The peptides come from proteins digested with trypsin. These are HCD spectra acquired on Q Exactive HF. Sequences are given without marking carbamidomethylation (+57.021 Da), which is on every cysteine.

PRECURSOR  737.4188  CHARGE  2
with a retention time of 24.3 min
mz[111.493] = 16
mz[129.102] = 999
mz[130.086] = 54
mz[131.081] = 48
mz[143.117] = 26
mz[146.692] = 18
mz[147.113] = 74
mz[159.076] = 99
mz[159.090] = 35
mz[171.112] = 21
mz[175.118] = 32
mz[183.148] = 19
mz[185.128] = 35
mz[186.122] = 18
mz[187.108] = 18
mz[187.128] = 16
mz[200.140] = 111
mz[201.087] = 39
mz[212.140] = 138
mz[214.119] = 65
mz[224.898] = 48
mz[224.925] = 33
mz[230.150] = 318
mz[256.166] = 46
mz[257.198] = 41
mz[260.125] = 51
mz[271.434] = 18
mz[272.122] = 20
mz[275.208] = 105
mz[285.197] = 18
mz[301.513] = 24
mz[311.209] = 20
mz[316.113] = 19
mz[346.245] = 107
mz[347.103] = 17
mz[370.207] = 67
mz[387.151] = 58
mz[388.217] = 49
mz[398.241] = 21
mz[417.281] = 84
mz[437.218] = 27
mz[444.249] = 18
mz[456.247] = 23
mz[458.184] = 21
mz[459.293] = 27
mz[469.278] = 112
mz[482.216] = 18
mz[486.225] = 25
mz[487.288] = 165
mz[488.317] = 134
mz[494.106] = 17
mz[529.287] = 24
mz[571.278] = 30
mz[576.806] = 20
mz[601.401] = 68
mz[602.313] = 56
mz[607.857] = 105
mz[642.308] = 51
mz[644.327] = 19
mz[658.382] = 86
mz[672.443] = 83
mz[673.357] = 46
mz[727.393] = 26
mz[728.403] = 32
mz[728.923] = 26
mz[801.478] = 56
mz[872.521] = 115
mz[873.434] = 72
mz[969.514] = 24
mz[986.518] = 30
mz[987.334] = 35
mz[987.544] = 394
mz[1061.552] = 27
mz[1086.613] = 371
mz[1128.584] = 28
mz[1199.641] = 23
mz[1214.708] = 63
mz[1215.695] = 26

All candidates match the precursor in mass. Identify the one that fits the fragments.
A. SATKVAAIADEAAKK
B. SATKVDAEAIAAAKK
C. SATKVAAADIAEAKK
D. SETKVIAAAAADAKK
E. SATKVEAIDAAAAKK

B: SATKVDAEAIAAAKK. Matches (b and y ions) = 16 for A, 26 for B, 14 for C, 6 for D and 18 for E.

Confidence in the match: confident
Fragment matches: y_1-H2O 129.102, y_1-NH3 130.086, a_2 131.081, y_1 147.113, b_2 159.076, int. AI 185.128, int. AK 200.140, int. AE 201.087, int. TK-H2O 212.140, int. AAA 214.119, int. TK 230.150, int. AIA 256.166, y_2-H2O 257.198, b_3 260.125, int. AEA 272.122, y_2 275.208, int. DAE 316.113, y_3 346.245, b_4-H2O 370.207, int. DAEA 387.151, b_4 388.217, y_4 417.281, b_9 2+ 437.218, a_5 459.293, b_5-H2O 469.278, b_5 487.288, y_5 488.317, b_11 2+ 529.287, y_6 601.401, b_6 602.313, y_12 2+ 607.857, y_13 2+ 658.382, y_7 672.443, b_7 673.357, p-H2O 2+ 728.403, y_8 801.478, y_9 872.521, b_9 873.434, b_10 986.518, y_10 987.544, y_11 1086.613, b_12 1128.584, b_13 1199.641, y_12 1214.708